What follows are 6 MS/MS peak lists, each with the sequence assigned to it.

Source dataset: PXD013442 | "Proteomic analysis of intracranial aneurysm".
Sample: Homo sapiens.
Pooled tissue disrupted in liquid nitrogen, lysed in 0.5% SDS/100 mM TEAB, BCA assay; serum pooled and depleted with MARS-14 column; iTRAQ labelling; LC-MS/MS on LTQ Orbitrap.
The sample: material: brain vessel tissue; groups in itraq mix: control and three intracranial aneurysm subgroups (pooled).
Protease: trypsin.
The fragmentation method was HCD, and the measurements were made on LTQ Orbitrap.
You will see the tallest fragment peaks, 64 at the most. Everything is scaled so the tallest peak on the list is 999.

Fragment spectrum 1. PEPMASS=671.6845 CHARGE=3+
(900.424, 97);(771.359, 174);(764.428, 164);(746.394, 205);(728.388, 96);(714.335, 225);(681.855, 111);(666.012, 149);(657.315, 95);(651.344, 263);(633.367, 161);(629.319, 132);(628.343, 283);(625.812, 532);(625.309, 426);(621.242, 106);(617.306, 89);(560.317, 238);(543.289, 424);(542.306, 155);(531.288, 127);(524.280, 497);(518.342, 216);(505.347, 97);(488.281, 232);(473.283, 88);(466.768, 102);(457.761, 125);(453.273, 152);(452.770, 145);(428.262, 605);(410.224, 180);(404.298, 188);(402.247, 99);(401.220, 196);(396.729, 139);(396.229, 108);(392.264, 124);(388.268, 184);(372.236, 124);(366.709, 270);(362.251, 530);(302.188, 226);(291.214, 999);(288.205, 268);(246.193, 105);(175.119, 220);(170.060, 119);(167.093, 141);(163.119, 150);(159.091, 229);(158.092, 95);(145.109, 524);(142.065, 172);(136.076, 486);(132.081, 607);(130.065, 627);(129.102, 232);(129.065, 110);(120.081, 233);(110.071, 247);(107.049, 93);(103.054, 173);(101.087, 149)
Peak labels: imm(Y) (136.08) | tag ion (145.11) | y1-NH3 (158.09) | y1 (175.12) | y2 (288.21) | b3^2 (302.19) | b4^2 (366.71) | b5-H2O^2 (401.22) | b5^2 (410.22) | b6-H2O^2 (457.76) | b6^2 (466.77) | y4 (488.28) | b7^2 (524.28) | int. K(itraq4)EE (531.29) | b9^2 (625.31) | b9^2 isotope (625.81) | y5 (651.34) | parent-NH3^3 (666.01) | b10^2 (681.86) | y6 (764.43)
Top candidate: (itraq4)-GK(itraq4)EESLDSDLYAELR
Estimated confidence: 99%
PTMs: an iTRAQ 4-plex tag on the N-terminus and an iTRAQ 4-plex tag on K2
Molecular formula: C81[13C]6H141N21[15N]2O31
Mass error: +0.5 ppm
Residues whose order the peaks leave open: G1-E3, S8-D9, A12-E13

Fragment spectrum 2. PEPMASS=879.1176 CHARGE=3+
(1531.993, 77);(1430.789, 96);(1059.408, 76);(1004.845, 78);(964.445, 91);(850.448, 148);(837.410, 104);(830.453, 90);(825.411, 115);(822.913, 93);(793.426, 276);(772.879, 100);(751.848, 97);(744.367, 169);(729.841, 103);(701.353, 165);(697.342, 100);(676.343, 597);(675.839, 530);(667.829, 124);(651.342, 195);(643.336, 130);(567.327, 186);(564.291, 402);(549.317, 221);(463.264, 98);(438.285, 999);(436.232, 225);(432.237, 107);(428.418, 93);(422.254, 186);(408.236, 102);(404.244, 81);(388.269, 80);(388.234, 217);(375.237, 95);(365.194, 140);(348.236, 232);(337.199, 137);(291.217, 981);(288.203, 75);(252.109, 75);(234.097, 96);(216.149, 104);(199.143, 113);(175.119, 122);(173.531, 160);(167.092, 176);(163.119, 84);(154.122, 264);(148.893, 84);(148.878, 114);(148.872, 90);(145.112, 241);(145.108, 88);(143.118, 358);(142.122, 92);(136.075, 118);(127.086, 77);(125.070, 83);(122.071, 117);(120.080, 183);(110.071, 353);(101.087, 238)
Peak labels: imm(H) (110.07) | imm(F) (120.08) | b1 (216.15) | int. NH (252.11) | y1 (291.22) | int. DK(itraq4) (388.23) | a3 (422.25) | b3-H2O (432.24) | y2 (438.29) | y3-H2O (549.32) | b4 (564.29) | y3 (567.33) | y11^2 (643.34) | b9^2 (675.84) | b9^2 isotope (676.34) | b5 (701.35) | b10^2 (744.37) | b11^2 (772.88) | y5 (793.43) | y6 (850.45)
Top candidate: (itraq4)-ASFNHFDK(itraq4)DHGGALGPEEFK(itraq4)
Estimated confidence: 99%
PTMs: an iTRAQ 4-plex tag on the N-terminus, an iTRAQ 4-plex tag on K8 and an iTRAQ 4-plex tag on K20
Molecular formula: C111[13C]9H175N30[15N]3O34
Mass error: +4.5 ppm
Residues whose order the peaks leave open: S2-N4, F6-D9, G12-L14, P16-E17

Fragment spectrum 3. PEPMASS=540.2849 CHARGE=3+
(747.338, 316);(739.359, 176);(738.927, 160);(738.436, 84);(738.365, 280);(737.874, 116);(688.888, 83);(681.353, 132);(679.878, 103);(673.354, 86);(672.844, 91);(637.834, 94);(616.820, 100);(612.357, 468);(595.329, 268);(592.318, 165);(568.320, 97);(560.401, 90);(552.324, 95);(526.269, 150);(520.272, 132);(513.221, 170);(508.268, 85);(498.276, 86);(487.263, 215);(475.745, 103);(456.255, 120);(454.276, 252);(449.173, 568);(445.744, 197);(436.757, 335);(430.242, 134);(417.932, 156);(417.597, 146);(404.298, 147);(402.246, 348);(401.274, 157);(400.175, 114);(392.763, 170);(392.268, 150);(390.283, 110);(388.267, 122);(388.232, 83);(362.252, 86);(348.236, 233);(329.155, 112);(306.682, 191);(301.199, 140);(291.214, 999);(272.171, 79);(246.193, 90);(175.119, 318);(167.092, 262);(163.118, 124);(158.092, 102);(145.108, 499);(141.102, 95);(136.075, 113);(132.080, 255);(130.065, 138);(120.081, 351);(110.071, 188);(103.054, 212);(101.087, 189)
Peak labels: imm(F) (120.08) | tag ion (145.11) | y1-NH3 (158.09) | y1 (175.12) | y2 (272.17) | y5^2 (306.68) | y7^2 (436.76) | int. LPSR (454.28) | y4-NH3 (498.28) | y5-NH3 (595.33) | y5 (612.36) | y11^2 (616.82) | b6 (747.34)
Top candidate: (itraq4)-NQGTSDFLPSRPR
Estimated confidence: 90%
PTMs: an iTRAQ 4-plex tag on the N-terminus
Molecular formula: C66[13C]3H111N22[15N]O22
Mass error: -1.0 ppm
Residues whose order the peaks leave open: N1-Q2, G3-D6, F7-L8, P9-R11

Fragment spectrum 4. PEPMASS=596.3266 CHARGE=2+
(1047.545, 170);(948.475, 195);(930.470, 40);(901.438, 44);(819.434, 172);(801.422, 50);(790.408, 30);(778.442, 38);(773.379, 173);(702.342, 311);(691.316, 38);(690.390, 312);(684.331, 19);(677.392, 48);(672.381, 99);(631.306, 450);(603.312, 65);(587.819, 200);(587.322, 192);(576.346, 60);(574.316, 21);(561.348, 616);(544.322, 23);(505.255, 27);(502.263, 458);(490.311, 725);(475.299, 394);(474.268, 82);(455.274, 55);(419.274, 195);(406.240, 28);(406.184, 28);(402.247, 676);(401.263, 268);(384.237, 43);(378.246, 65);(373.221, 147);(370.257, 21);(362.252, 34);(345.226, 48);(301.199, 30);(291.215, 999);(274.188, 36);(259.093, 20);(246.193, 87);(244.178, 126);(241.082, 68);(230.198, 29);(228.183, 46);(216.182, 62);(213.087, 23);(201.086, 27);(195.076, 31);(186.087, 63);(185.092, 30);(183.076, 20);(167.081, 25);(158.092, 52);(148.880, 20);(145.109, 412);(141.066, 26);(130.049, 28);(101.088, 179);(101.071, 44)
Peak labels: imm(Q) (101.07) | tag ion (145.11) | int. EA-H2O (183.08) | int. EA (201.09) | a1 (216.18) | int. EE-H2O (241.08) | b1 (244.18) | int. EE (259.09) | y1-NH3 (274.19) | y1 (291.22) | a2 (345.23) | b2 (373.22) | y2-H2O (401.26) | y2-NH3 (402.25) | y2 (419.27) | a3 (474.27) | y3 (490.31) | b3 (502.26) | y4-NH3 (544.32) | y4 (561.35) | parent-H2O^2 (587.32) | parent-NH3^2 (587.82) | a4 (603.31) | b4 (631.31) | y5-H2O (672.38) | b5-H2O (684.33) | y5 (690.39) | b5 (702.34) | b6 (773.38) | y6-H2O (801.42) | y6 (819.43) | b7 (901.44) | y7-H2O (930.47) | y7 (948.48)
Top candidate: (itraq4)-VEEEAAQK(itraq4)
Estimated confidence: 99%
PTMs: an iTRAQ 4-plex tag on the N-terminus and an iTRAQ 4-plex tag on K8
Molecular formula: C45[13C]6H86N12[15N]2O18
Mass error: -0.0 ppm
Residues whose order the peaks leave open: none

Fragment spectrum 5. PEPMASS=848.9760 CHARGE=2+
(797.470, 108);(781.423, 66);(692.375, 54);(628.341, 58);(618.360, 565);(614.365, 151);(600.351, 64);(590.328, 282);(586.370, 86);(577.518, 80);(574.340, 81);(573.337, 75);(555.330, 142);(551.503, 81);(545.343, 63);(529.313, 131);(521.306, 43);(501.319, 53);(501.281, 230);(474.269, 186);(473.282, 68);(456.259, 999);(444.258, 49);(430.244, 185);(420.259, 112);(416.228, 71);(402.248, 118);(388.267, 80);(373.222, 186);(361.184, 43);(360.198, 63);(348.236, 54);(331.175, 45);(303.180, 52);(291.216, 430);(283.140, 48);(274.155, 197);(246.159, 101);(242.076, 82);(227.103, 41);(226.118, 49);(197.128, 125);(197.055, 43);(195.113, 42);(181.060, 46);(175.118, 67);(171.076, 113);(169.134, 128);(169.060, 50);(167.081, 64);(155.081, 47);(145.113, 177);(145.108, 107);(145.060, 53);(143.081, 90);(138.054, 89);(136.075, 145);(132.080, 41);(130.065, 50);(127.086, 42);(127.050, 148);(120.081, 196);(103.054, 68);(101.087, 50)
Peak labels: imm(F) (120.08) | imm(Y) (136.08) | int. VP-CO (169.13) | int. VP (197.13) | a1 (246.16) | b1 (274.16) | y1 (291.22) | b2 (373.22) | y2-H2O (402.25) | y2 (420.26) | b3-H2O (456.26) | b3 (474.27) | y3 (521.31) | a4 (545.34) | b4-H2O (555.33) | b4 (573.34) | y4-H2O (600.35) | y4 (618.36) | y5 (781.42)
Top candidate: (itraq4)-EVTVPVFYPTEK(itraq4)
Estimated confidence: 99%
PTMs: an iTRAQ 4-plex tag on the N-terminus and an iTRAQ 4-plex tag on K12
Molecular formula: C75[13C]6H125N15[15N]2O22
Mass error: +2.8 ppm
Residues whose order the peaks leave open: P5-F7

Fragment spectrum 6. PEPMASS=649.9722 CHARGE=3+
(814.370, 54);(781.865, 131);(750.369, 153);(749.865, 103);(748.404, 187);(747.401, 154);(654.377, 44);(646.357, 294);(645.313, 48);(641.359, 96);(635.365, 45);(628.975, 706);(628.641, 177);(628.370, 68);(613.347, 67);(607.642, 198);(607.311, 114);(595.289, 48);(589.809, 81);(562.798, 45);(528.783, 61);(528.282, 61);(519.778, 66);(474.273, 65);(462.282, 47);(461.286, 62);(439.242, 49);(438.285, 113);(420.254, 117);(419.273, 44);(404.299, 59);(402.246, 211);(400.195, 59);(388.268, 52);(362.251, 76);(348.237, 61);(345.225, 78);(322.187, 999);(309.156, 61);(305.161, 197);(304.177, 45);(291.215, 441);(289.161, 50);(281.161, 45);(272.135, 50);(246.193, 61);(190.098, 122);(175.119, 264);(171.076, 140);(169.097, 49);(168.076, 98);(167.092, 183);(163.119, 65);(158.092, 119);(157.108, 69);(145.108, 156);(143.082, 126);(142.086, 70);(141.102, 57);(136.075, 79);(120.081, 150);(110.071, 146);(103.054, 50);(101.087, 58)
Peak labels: imm(F) (120.08) | tag ion (145.11) | y1-H2O (157.11) | y1-NH3 (158.09) | y1 (175.12) | y2-H2O (304.18) | y2-NH3 (305.16) | y2 (322.19) | b2 (345.23) | b3 (474.27) | y5 (595.29) | b4-NH3 (613.35) | parent-CH4SO^3 (628.64)
Top candidate: (itraq4)-SLERPM(ox)SSASM(ox)ASDFR
Estimated confidence: 90%
PTMs: an iTRAQ 4-plex tag on the N-terminus, oxidation on M6 and oxidation on M11
Molecular formula: C76[13C]3H130N23[15N]O29S2
Mass error: -0.0 ppm
Residues whose order the peaks leave open: S1-L2, R4-M11, A12-D14